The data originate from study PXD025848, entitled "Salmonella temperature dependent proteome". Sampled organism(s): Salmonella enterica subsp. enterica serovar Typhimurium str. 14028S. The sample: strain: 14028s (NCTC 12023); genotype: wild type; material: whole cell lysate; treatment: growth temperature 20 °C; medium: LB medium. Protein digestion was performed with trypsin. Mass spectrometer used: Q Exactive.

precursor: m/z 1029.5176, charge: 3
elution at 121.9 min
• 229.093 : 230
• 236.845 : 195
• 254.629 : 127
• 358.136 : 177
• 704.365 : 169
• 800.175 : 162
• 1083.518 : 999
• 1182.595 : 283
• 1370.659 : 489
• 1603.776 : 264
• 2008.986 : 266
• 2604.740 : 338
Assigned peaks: 1083.518 = y(9)+, 1182.595 = y(10)+, 1370.659 = y(12)+, 229.093 = b(2)+, 358.136 = b(3)+, 1603.776 = b(14)+
Ranked matches:
1. NNEVIQTHPLVGWDISTVDSYDALMLR 60%
Measured neutral mass: 3085.531 Da